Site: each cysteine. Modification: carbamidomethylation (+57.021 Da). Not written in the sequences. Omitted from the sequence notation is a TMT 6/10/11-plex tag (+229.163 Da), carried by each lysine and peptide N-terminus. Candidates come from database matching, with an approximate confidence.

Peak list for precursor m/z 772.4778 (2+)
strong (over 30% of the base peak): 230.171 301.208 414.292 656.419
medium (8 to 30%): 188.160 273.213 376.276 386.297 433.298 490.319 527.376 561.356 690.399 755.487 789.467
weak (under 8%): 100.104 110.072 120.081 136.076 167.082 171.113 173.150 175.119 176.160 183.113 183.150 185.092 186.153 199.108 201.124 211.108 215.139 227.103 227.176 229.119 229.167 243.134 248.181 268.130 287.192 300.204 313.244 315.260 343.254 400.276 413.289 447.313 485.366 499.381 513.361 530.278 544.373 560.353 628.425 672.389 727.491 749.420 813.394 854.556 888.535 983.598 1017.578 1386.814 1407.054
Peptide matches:
#1 ALLEVVEAGGK 99%
Modifications: only the fixed ones
Molecular formula: C64[13C]8H124N14[15N]2O20
Theoretical neutral mass: 1542.9387 Da
Observed mass: 1542.941 Da
Peak annotations: internal-EV-28 201.12 | internal-EV-18 211.11 | internal-LE-28 215.14 | internal-LL 227.18 | internal-EV 229.12 | tag ion 230.17 | internal-LE 243.13 | a1 273.21 | b1 301.21 | y1 376.28 | a2 386.30 | b2 414.29 | y2 433.30 | y3 490.32 | a3 499.38 | b3 527.38 | y4 561.36 | a4 628.43 | b4 656.42 | y5-18 672.39 | y5 690.40 | a5 727.49 | b5 755.49 | y6 789.47 | b6 854.56 | y7 888.54 | b7 983.60 | y8 1017.58

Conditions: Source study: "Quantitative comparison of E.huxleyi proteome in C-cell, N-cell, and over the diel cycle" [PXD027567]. The sample was taken from Emiliania huxleyi. Cleavage enzyme: trypsin. Peptides were fragmented with HCD and the spectra were recorded on Q Exactive HF.